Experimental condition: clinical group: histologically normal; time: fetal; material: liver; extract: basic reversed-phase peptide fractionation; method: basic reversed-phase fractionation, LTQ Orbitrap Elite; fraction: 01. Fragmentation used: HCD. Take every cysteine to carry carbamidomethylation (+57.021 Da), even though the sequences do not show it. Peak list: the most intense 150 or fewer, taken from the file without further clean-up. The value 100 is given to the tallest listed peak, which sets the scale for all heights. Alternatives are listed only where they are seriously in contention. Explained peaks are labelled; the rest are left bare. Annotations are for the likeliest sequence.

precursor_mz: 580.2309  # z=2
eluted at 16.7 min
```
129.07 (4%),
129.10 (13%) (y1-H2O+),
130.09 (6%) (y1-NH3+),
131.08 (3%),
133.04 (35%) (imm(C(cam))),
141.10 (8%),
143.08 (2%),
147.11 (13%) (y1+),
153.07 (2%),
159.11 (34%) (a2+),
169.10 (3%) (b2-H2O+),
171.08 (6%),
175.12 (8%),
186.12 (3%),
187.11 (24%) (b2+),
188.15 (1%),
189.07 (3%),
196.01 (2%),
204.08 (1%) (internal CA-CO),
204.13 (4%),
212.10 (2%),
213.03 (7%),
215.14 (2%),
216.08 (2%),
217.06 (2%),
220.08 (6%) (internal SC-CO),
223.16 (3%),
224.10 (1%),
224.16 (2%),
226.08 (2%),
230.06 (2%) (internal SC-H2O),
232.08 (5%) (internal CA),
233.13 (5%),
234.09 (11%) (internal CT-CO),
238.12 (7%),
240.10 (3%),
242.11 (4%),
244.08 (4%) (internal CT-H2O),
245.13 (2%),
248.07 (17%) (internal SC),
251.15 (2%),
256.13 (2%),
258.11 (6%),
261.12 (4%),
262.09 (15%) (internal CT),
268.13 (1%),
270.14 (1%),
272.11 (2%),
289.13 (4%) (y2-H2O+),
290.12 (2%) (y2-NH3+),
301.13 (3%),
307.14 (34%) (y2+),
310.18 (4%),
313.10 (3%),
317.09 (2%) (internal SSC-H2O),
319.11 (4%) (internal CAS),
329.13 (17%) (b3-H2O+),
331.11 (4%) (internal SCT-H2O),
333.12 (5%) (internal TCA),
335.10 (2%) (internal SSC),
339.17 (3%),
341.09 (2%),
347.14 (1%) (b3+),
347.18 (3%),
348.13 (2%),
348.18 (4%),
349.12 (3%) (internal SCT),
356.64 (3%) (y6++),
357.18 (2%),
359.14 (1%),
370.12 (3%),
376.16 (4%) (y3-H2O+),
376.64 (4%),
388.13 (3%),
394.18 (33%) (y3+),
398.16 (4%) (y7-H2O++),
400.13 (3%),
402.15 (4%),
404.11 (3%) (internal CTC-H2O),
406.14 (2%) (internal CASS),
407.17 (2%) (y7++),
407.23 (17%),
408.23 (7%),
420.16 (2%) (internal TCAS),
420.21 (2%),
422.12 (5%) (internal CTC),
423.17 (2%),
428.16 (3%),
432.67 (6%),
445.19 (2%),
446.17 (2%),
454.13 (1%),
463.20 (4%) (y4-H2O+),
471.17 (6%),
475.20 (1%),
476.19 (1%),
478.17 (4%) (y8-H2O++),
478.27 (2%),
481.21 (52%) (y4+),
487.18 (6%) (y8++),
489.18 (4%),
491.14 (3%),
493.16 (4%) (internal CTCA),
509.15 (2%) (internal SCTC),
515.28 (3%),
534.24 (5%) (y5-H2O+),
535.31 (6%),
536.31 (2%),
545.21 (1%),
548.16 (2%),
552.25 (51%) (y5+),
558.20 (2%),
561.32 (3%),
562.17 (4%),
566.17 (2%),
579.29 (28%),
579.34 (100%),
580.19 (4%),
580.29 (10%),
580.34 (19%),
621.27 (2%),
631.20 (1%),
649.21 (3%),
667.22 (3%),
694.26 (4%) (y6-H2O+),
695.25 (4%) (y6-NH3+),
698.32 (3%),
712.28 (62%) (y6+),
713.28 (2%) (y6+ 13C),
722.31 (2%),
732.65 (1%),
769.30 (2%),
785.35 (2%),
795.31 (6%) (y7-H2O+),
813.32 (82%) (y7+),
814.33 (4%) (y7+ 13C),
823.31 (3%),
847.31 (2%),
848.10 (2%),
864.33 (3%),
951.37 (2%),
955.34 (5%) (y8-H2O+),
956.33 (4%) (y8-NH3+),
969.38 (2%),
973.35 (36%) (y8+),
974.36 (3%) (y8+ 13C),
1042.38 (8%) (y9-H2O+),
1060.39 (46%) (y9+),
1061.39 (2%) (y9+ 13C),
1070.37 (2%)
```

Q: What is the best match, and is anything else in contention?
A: VSCTCASSCK
Chance of being right: 99%

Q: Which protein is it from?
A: Metallothionein-1G (MT1G, P13640), residues 12 to 21.

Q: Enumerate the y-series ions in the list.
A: y1, y2, y3, y4, y5, y6, y7, y8 and y9.

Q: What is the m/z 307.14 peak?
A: m/z 307.14 corresponds to y2+, i.e. the last 2 residues (CK), charge 1+.